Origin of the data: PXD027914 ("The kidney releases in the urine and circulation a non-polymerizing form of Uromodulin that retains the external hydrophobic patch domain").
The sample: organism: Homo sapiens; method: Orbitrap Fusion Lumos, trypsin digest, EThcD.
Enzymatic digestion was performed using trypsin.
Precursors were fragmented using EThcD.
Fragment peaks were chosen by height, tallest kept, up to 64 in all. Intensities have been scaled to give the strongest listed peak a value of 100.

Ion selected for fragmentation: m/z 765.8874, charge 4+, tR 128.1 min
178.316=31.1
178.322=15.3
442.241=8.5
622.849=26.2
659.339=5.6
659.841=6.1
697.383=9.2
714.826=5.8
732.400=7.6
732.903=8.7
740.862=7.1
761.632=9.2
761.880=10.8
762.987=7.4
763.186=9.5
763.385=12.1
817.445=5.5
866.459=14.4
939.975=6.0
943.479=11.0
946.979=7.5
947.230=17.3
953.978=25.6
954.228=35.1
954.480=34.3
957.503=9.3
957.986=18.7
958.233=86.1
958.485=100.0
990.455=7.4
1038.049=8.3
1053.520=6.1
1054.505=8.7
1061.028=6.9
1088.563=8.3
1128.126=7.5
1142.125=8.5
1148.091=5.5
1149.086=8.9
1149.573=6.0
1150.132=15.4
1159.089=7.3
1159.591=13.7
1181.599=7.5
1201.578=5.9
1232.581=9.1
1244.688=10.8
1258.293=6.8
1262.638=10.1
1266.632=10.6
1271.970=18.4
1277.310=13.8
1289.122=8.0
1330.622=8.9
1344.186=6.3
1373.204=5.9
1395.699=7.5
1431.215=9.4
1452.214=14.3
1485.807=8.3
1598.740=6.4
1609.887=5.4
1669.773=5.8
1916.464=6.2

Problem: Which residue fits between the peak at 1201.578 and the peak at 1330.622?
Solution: Delta = 129.044; match: glutamate (E) (residue mass 129.043).

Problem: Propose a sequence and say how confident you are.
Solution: NADGRVDVLEDENPGAFYKGPMALLVNR (very high)

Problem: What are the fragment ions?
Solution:
622.849 → y11-NH3++
732.400 → z13++
732.903 → z13++ iso1
761.632 → prec-NH3++++
761.880 → prec-NH3++++ iso1
817.445 → y15++
866.459 → z16++
957.503 → c9
990.455 → c18++
1054.505 → c19++
1061.028 → y19++
1159.089 → z21++
1159.591 → z21++ iso1
1201.578 → c11
1232.581 → c23++
1244.688 → y11-NH3
1289.122 → c24++
1330.622 → c12
1344.186 → z24++
1452.214 → c27++
1598.740 → c15
1669.773 → c16